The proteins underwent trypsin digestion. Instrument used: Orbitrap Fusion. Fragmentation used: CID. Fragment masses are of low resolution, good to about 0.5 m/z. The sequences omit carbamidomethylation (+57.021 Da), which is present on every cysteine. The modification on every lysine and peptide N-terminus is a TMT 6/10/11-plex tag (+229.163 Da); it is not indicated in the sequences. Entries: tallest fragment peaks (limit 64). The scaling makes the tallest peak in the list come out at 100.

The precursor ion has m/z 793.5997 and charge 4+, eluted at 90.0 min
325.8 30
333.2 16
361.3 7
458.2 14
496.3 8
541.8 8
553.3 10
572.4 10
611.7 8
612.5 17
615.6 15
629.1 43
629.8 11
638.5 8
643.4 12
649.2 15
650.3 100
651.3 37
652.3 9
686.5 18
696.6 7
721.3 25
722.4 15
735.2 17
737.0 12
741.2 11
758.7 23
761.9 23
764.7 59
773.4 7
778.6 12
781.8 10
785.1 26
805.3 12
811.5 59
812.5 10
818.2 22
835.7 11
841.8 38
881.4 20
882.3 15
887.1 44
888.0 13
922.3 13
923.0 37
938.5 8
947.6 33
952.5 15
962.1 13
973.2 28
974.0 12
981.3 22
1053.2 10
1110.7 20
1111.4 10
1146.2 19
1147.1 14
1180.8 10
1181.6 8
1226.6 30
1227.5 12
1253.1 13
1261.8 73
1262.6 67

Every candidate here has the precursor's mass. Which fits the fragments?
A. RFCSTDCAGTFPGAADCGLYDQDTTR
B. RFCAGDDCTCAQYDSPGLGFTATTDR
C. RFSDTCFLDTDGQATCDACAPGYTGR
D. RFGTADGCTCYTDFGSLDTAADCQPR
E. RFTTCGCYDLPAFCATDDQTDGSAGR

Result: C, RFSDTCFLDTDGQATCDACAPGYTGR.

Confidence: almost certain, 99%
What each peak is: y3 333.2; y4 496.3; y5 553.3; y6 650.3; y6^2 325.8; y7 721.3; y7^2 361.3; y8 881.4; y9 952.5; y14^2 764.7; b7^2 572.4; b8^2 629.1; b9^2 686.5; b10^2 737.0; b13^2 887.1; b14^2 922.3; b15^2 973.2; b16^2 1053.2; b17^2 1110.7; b18^2 1146.2; b20^2 1261.8; y6+i 651.3; y7+i 722.4